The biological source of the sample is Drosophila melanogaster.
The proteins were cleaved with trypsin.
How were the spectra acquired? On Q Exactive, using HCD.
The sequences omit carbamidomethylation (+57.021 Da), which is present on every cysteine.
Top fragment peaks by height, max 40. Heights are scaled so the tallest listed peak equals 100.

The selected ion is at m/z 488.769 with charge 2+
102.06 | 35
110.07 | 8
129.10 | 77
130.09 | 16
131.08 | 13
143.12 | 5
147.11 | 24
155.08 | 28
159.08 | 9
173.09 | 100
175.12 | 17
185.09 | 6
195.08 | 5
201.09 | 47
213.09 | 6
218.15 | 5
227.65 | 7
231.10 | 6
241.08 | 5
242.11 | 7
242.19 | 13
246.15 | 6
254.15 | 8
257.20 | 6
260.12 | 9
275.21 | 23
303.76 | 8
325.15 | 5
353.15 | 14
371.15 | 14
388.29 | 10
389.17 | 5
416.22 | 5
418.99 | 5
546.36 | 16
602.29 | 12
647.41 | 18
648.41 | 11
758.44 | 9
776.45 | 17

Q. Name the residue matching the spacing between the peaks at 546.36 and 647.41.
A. Gap: 101.05 | Match: threonine (T) | Residue mass: 101.05

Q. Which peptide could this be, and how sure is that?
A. AEETGTLKK (confident)

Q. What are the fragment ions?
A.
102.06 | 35 [imm E]
110.07 | 8 [?]
129.10 | 77 [y1-H2O]
130.09 | 16 [y1-NH3]
131.08 | 13 [TG-CO internal]
143.12 | 5 [?]
147.11 | 24 [y1]
155.08 | 28 [?]
159.08 | 9 [TG internal]
173.09 | 100 [a2]
175.12 | 17 [?]
185.09 | 6 [?]
195.08 | 5 [?]
201.09 | 47 [b2]
213.09 | 6 [ET-H2O internal]
218.15 | 5 [?]
227.65 | 7 [?]
231.10 | 6 [ET internal]
241.08 | 5 [?]
242.11 | 7 [TGT-H2O internal]
242.19 | 13 [LK internal]
246.15 | 6 [?]
254.15 | 8 [?]
257.20 | 6 [y2-H2O]
260.12 | 9 [TGT internal]
275.21 | 23 [y2]
303.76 | 8 [?]
325.15 | 5 [?]
353.15 | 14 [?]
371.15 | 14 [?]
388.29 | 10 [y3]
389.17 | 5 [ETGT internal]
416.22 | 5 [?]
418.99 | 5 [?]
546.36 | 16 [y5]
602.29 | 12 [?]
647.41 | 18 [y6]
648.41 | 11 [?]
758.44 | 9 [y7-H2O]
776.45 | 17 [y7]

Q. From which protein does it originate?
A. Cuticular protein 49Ae (Cpr49Ae, Q95RB2), residues 55 to 63.